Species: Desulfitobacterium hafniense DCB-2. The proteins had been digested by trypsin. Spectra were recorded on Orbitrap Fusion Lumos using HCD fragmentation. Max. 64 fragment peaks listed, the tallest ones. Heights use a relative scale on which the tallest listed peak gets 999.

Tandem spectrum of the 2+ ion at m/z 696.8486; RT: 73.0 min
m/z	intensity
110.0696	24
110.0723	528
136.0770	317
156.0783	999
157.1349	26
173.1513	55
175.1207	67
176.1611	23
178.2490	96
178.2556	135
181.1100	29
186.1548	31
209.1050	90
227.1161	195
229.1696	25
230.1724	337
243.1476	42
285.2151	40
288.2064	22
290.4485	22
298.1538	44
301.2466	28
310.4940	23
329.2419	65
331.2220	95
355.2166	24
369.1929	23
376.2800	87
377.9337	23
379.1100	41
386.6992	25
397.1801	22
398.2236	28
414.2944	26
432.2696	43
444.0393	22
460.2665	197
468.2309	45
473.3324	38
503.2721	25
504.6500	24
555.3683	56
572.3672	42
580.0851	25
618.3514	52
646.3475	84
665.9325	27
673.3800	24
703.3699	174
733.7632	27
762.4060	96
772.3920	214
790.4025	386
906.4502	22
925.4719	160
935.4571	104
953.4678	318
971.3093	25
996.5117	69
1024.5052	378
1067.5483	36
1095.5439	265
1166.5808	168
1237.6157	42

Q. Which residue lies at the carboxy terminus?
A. Histidine (H).

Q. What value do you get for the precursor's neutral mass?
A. Take the m/z, subtract 1.00728, multiply what remains by 2, and you get 1391.683 Da.

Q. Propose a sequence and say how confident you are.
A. [TMT6plex]-TEWGSYAAAAH
Confidence in the match: firm, 99%

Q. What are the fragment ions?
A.
y1 156.08
y2 227.12
y3 298.15
y4 369.19
b1 331.22
b2 460.27
b3 646.35
b4 703.37
b5 790.40
b6 953.47
b7 1024.51
b8 1095.54
b9 1166.58
b10 1237.62
y2-H2O 209.11
b5-H2O 772.39
b6-H2O 935.46
a2 432.27
a3 618.35
a5 762.41
a6 925.47
a7 996.51
a8 1067.55
immonium H 110.07
immonium Y 136.08
tag ion 230.17

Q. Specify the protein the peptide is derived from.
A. Molybdopterin oxidoreductase (Dhaf_3471, B8FQ28), residues 403 to 413.

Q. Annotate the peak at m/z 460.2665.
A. mz=460.2665; ion=b2; description=the first 2 residues (TE), charge 1+

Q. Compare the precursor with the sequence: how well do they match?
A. +11.0 ppm, based on a calculated m/z of 696.8409.